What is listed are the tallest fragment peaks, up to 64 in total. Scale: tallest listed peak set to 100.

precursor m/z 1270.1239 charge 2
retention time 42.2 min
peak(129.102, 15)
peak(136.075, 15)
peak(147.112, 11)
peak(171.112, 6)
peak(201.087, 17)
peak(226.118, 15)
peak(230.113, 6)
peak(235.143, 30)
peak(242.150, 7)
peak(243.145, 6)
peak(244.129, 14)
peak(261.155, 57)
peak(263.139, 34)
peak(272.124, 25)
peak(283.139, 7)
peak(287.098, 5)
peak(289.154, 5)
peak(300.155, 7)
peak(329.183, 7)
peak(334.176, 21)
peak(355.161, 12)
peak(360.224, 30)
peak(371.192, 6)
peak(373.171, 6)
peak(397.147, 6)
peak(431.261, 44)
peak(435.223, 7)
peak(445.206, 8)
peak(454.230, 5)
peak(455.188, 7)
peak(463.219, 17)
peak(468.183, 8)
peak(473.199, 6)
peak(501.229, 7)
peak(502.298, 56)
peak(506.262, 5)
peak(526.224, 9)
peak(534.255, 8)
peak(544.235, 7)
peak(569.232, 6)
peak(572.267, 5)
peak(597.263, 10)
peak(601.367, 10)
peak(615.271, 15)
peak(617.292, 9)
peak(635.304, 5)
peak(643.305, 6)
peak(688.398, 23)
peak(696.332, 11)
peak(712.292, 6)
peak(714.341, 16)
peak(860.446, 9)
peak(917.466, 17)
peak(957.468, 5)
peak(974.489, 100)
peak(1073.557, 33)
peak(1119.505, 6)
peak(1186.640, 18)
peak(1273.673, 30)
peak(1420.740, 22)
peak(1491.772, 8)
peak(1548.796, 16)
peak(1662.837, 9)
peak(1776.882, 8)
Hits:
1. YVAEATQNNGAFSLVGGGDSVAAVNK (confident, 99%)
PTMs: none | Chemical formula: C109H171N31O39 | Calculated monoisotopic mass: 2538.2350 Da | Protein's organism: Prevotella intermedia | Precursor neutral mass: 2538.233 Da | Order not shown by the fragments: Y1-V2, G18-D19
Fragment ions: y11 = 974.489, y2 = 261.155, y5 = 502.298, y4 = 431.261, b2 = 263.139, y12 = 1073.557, a2 = 235.143, y3 = 360.224, y14 = 1273.673, AEA internal = 272.124, y7 = 688.398, y15 = 1420.740, b3 = 334.176, y13 = 1186.640, b4 = 463.219, AE internal = 201.087, y10 = 917.466, y17 = 1548.796, y1-H2O = 129.102, imm Y = 136.075, y2-NH3 = 244.129, y1 = 147.112, y6 = 601.367, b6-H2O = 617.292, y9 = 860.446, y18 = 1662.837, b5 = 534.255, y19 = 1776.882, b4-H2O = 445.206, y16 = 1491.772, SVAA internal = 329.183, VAE internal = 300.155, VAA internal = 242.150, a4 = 435.223, VA internal = 171.112, VAEA internal = 371.192, b11 = 1119.505, y2-H2O = 243.145, AEAT internal = 373.171, TQ internal = 230.113, y11-NH3 = 957.468, b6 = 635.304, GGGD internal = 287.098, a5 = 506.262

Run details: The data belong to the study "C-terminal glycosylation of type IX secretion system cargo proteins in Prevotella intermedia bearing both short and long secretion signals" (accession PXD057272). Sample from Prevotella intermedia ATCC 25611 = DSM 20706. Recorded for this sample: strain: ATCC 25611; medium: brain-heart infusion and tryptic soy broth with hemin, vitamin K and cysteine; time: 24 h growth. Peptides were produced with trypsin as the protease. Tandem mass spectra were obtained on Orbitrap Fusion Lumos.